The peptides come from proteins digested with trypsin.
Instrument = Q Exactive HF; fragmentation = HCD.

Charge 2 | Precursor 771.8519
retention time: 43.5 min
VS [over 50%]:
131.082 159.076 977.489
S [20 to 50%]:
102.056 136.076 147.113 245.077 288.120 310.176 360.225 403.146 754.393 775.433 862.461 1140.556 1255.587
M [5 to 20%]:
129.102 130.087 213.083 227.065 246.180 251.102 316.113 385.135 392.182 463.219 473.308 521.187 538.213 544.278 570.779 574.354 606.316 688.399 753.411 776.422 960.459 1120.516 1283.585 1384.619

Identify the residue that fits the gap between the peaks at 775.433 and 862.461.
That is a gap of 87.028, so it matches serine (S) (residue mass 87.032).

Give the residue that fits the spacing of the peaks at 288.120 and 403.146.
The peaks are 115.026 apart, matching aspartate (D) with residue mass 115.027.

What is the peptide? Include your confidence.
SAEDYN(deam)SSNTLNVK
Confidence: secure, 99%

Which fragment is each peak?
102.056 [Imm-E]; 129.102 [y1-H2O]; 130.087 [y1-NH3]; 131.082 [a2]; 136.076 [Imm-Y]; 147.113 [y1]; 159.076 [b2]; 227.065 [ED-H2O internal]; 245.077 [ED internal]; 246.180 [y2]; 288.120 [b3]; 316.113 [AED internal]; 360.225 [y3]; 385.135 [b4-H2O]; 403.146 [b4]; 473.308 [y4]; 570.779 [y10 2+]; 574.354 [y5]; 688.399 [y6]; 775.433 [y7]; 862.461 [y8]; 960.459 [y9-NH3]; 977.489 [y9]; 1140.556 [y10]; 1255.587 [y11]; 1384.619 [y12]

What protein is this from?
Serine/threonine-protein kinase PAK 1 (Pak1, O88643), residues 149 to 162.

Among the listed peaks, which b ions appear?
b2, b3 and b4.

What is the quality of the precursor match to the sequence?
A theoretical m/z of 771.8495 puts the error at +3.0 ppm.